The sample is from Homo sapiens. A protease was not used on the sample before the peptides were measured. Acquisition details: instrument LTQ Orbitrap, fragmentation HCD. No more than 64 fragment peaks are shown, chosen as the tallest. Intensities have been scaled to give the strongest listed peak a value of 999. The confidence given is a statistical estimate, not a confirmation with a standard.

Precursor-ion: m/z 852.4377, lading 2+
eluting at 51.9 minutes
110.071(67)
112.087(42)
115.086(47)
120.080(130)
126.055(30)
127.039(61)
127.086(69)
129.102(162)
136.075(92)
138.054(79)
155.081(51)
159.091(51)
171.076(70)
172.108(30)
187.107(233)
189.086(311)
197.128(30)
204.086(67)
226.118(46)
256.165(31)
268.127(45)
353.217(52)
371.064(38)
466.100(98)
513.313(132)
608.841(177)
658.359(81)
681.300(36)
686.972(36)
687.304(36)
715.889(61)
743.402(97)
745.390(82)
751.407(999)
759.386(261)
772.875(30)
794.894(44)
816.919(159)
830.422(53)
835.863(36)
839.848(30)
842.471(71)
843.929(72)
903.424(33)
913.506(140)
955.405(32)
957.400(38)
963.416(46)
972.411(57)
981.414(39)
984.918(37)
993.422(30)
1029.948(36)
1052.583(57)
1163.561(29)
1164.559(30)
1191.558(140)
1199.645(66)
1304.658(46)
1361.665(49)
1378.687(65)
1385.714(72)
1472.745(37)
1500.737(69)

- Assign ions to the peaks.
  y(2) = 187.107 | y(5) = 513.313 | y(7) = 743.402 | y(8) = 842.471 | y(9) = 913.506 | y(11)++ = 608.841 | y(14)++ = 751.407 | b(11) = 1191.558 | b(13) = 1361.665 | b(14)++ = 759.386 | y(10)-NH3 = 1052.583 | y(11)-NH3 = 1199.645 | y(13)-NH3 = 1385.714 | b(14)-NH3 = 1500.737 | a(11) = 1163.561 | precursor-NH3++ = 843.929 | Imm-R-NH3 = 112.087 | Imm-F = 120.080 | a(11) isotope = 1164.559

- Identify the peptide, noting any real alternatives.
  - SDVGEFRAVTELGRPA | almost certain, 99%

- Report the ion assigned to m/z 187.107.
  m/z 187.107 is identified as y(2), representing the last 2 residues (PA), charge 1+.

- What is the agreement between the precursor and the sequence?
  The m/z calculates to 852.4392, so the error is -1.8 ppm.

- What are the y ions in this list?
  y2, y5, y7, y8, y9, y11 and y14.